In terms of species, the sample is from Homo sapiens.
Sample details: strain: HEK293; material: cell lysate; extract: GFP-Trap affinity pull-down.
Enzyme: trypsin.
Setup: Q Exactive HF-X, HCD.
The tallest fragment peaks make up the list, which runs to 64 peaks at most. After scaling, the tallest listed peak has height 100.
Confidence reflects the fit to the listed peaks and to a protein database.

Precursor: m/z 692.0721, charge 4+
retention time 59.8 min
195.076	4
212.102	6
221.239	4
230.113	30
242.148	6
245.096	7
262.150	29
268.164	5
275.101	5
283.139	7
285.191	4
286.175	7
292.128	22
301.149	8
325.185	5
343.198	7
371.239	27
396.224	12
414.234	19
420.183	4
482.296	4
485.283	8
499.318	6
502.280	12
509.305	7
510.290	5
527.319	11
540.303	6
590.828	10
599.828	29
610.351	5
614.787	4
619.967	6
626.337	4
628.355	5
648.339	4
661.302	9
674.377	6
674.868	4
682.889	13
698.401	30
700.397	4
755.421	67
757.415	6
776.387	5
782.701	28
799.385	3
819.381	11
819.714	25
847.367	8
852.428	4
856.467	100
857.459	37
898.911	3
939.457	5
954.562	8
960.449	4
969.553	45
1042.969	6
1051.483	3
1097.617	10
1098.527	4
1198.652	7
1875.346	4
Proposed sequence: YQQPFEDFRISQEHLADHFDSR
Confidence: 90%
Formula: C123H173N35O39; Intensity explained: 15%; Cleavages seen: 8 of 21; Source protein: 1-phosphatidylinositol 4,5-bisphosphate phosphodiesterase gamma-1 (PLCG1, P19174); Taxon: Homo sapiens; Neutral mass: 2764.259 Da
Peak labels: 262.150 = y2; 275.101 = b2-17; 292.128 = b2; 420.183 = b3; 619.967 = y15^3; 661.302 = y5; 782.701 = y19^3; 847.367 = y7; 960.449 = y8; 1042.969 = y17-17^2; 1051.483 = y17^2
Apparently also in the isolation window: LATQLTGPVMPVR, charge 2, m/z 691.89; its peaks: 286.175 = b3; 371.239 = y3; 414.234 = b4; 502.280 = y4; 527.319 = b5; 698.401 = y6; 755.421 = y7; 856.467 = y8; 969.553 = y9; 1198.652 = y11